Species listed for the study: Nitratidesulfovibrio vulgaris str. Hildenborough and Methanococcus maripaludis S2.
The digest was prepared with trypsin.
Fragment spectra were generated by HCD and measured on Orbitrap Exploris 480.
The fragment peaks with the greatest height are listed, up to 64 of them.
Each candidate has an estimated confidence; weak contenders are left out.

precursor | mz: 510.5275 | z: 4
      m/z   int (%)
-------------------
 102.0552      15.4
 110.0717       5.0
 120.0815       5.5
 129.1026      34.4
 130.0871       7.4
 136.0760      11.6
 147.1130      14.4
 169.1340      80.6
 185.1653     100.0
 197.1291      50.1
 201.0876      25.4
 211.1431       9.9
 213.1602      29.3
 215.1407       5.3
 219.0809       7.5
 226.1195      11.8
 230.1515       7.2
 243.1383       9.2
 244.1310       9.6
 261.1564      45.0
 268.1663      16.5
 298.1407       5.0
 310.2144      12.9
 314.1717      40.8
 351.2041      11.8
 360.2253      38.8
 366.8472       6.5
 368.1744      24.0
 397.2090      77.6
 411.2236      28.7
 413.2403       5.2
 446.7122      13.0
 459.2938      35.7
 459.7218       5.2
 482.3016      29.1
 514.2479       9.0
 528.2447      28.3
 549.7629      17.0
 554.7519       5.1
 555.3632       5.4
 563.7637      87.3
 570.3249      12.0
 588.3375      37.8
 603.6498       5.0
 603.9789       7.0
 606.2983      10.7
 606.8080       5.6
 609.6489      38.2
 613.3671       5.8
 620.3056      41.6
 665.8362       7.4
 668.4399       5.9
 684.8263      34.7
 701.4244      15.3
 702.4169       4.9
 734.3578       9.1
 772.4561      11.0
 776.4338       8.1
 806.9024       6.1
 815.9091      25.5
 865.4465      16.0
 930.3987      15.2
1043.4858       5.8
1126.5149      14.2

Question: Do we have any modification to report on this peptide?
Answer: No modification to report.

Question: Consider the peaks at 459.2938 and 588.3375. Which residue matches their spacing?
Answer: Observed difference: 129.0437. Matching residue: glutamate (E). Residue mass: 129.0426.

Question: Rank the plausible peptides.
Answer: VIPVGDKHEEYALEVVNK, almost certain

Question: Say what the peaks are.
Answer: imm(E) = 102.0552, imm(H) = 110.0717, y1-H2O+ = 129.1026, y1-NH3+ = 130.0871, imm(Y) = 136.0760, y1+ = 147.1130, a2+ = 185.1653, b2+ = 213.1602, y4++ = 230.1515, y2-NH3+ = 244.1310, y2+ = 261.1564, b3+ = 310.2144, internal ALE = 314.1717, y3+ = 360.2253, internal ALEV = 413.2403, y4+ = 459.2938, y5-H2O+ = 570.3249, y5+ = 588.3375, y16+++ = 609.6489, y11++ = 665.8362, y6+ = 701.4244, y7+ = 772.4561, y14-H2O++ = 806.9024, y14++ = 815.9091, y15++ = 865.4465